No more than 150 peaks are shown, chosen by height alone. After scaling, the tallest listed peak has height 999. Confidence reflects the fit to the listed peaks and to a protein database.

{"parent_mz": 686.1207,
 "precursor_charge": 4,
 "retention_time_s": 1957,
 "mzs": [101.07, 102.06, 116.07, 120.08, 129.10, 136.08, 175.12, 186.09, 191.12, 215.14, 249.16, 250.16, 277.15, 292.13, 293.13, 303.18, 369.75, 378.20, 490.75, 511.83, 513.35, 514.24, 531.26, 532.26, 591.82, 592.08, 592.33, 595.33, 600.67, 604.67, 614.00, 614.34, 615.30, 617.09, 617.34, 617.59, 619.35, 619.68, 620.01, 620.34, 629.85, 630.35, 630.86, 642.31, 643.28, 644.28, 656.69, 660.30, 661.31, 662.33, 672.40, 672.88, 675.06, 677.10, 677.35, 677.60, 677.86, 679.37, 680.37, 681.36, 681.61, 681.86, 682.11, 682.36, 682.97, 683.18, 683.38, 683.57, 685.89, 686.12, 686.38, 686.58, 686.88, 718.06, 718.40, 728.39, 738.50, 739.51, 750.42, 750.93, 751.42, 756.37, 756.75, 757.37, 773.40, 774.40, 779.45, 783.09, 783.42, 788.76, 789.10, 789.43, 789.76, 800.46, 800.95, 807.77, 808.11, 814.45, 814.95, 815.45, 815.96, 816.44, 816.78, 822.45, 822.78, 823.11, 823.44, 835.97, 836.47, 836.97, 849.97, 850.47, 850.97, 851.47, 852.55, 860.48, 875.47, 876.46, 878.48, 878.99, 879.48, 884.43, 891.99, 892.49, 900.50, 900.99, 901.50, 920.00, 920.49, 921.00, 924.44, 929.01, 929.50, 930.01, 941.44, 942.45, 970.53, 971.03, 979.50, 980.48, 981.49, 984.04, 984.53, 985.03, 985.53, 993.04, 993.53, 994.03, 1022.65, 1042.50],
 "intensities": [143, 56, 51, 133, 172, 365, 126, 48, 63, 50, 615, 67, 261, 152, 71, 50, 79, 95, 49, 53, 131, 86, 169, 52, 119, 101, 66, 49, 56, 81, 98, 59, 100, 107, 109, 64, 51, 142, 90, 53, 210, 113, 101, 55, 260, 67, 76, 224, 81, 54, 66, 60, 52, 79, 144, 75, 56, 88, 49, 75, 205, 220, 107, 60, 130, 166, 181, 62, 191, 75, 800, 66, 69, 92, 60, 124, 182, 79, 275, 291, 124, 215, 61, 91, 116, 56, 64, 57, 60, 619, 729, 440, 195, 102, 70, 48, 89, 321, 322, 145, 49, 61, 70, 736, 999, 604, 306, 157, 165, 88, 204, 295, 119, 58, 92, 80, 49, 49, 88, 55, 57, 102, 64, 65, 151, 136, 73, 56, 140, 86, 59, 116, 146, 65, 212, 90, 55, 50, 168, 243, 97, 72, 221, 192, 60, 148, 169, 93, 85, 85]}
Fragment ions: immonium E at 102.06; immonium Y at 136.08; y1 at 175.12; a2 at 249.16; a2 isotope at 250.16; b2 at 277.15; y6++ at 369.75; b3 at 378.20; y9++ at 511.83; y4 at 513.35; y21++++ at 591.82; y22++++ at 617.09; y22++++ isotope at 617.34; y22++++ 2nd isotope at 617.59; y18+++ at 675.06; p-H2O++++ at 681.61; p-NH3++++ at 681.86; p-NH3++++ isotope at 682.11; p-NH3++++ 2nd isotope at 682.36; y19+++ at 718.06; y6 at 738.50; y6 isotope at 739.51; y21+++ at 788.76; y21+++ isotope at 789.10; y21+++ 2nd isotope at 789.43; y21+++ 3rd isotope at 789.76; y22+++ at 822.45; y22+++ isotope at 822.78; y22+++ 2nd isotope at 823.11; y22+++ 3rd isotope at 823.44; y7 at 852.55; y9 at 1022.65; b19-NH3++ at 1042.50
Peptide: YITPDEAERLSAMELGLNPKPLKR
Estimated probability: 90%
Formula: C121H201N33O37S; Cleavages seen: 9 of 23; Organism: Akkermansia muciniphila; Precursor neutral mass: 2740.454 Da; Order not fixed by the main ion series: Y1-I2, P4-D5, A7-L15, G16-L17, P19-K20, P21-K23

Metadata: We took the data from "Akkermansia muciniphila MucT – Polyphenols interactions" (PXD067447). Sample: Akkermansia muciniphila ATCC BAA-835. Sample conditions: strain: MucT (ATCC BAA-835); material: cells; medium: basal medium; treatment: vehicle control; time: 12 h. Digestion enzyme: trypsin. Spectra were recorded on Orbitrap Exploris 480 using HCD fragmentation.